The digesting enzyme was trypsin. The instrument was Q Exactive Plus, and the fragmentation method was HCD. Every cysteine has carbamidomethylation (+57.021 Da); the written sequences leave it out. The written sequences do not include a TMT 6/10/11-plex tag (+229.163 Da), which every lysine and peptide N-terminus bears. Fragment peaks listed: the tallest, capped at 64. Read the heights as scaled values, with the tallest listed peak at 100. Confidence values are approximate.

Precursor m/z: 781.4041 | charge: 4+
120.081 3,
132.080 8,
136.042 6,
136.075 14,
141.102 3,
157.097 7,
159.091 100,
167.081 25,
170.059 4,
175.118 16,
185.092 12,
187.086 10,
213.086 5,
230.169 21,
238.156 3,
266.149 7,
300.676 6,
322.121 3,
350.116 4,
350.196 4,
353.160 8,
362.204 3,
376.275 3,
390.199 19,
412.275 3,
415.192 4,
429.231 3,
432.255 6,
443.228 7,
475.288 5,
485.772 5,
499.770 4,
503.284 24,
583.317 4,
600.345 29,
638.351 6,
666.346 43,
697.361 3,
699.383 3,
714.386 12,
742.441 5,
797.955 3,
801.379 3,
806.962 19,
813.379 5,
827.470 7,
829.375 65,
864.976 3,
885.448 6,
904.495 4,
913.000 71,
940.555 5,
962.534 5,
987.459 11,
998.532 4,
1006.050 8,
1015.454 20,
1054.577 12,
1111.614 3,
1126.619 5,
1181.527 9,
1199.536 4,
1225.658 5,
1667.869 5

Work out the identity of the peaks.
136.075 = immonium Y; 157.097 = PS-CO internal; 159.091 = immonium W; 167.081 = PS-H2O internal; 175.118 = y1; 185.092 = PS internal; 213.086 = PD internal; 230.169 = cleaved tag; 300.676 = y6²⁺; 322.121 = M[Dioxidation]W-CO internal; 350.116 = M[Dioxidation]W internal; 362.204 = a1; 390.199 = b1; 432.255 = y4; 475.288 = a2; 503.284 = b2; 583.317 = y6-NH3; 600.345 = y6; 638.351 = a3; 666.346 = b3; 697.361 = y7-NH3; 699.383 = PDEK internal; 714.386 = y7; 742.441 = y12²⁺; 797.955 = y13-H2O²⁺; 801.379 = a4; 806.962 = y13²⁺; 827.470 = y8; 829.375 = b4; 885.448 = PDEKGE internal; 904.495 = y15-NH3²⁺; 913.000 = y15²⁺; 940.555 = y9; 962.534 = y16²⁺; 987.459 = a5; 1006.050 = y17²⁺; 1015.454 = b5; 1054.577 = y18²⁺; 1126.619 = y11; 1181.527 = b7-H2O; 1199.536 = b7

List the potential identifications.
CLYM[Dioxidation]WPSVPDEKGELLNPAGTVR (0.90)

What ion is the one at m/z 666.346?
Ion: b3. m/z: 666.346. Corresponds to the first 3 residues (CLY), charge 1+.